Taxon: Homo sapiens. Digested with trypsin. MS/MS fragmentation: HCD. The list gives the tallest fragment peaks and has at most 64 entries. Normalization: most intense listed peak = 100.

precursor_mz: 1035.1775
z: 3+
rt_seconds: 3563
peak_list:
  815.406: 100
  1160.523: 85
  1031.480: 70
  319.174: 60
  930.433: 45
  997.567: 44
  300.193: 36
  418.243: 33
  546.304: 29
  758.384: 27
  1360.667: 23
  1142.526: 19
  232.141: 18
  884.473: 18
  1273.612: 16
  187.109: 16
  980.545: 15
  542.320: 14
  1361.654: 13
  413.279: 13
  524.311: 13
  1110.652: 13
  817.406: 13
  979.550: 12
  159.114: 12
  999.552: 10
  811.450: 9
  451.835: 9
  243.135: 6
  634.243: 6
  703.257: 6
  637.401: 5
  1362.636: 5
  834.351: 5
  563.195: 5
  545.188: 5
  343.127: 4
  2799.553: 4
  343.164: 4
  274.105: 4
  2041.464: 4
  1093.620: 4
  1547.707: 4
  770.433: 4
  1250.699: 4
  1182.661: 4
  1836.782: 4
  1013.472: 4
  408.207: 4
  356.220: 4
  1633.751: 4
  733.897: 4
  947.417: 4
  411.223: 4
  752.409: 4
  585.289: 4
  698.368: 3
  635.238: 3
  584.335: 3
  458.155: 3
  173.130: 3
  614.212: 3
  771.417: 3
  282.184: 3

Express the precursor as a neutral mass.
3102.511 Da, which is the difference m/z − 1.00728 multiplied by 3.

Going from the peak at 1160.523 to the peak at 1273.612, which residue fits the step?
Taking the difference yields 113.089, in agreement with leucine or isoleucine (L/I), residue mass 113.084.

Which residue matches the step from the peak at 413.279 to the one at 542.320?
The two peaks differ by 129.041; this matches glutamate (E), residue mass 129.043.

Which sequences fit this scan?
1) SVLLELDNIIASSDSGESIETDGPDQVSGR | 0.99

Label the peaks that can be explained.
a2 (159.11) | b2 (187.11) | y2 (232.14) | internal LE (243.14) | internal SGE (274.11) | b3-18 (282.18) | b3 (300.19) | y3 (319.17) | internal LDN (343.16) | internal LLE (356.22) | y8^2+ (408.21) | b4 (413.28) | y4 (418.24) | b5-18 (524.31) | b5 (542.32) | y5 (546.30) | b6-18 (637.40) | y7 (758.38) | b7 (770.43) | y8 (815.41) | b8 (884.47) | y9 (930.43) | b9-18 (979.55) | b9-18 isotope (980.55) | b9 (997.57) | y10-18 (1013.47) | y10 (1031.48) | b10-17 (1093.62) | b10 (1110.65) | y11 (1160.52) | b12-18 (1250.70) | y12 (1273.61) | y16 (1633.75)

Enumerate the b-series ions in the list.
b2, b3, b4, b5, b7, b8, b9 and b10.

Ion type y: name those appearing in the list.
y2, y3, y4, y5, y7, y8, y9, y10, y11, y12 and y16.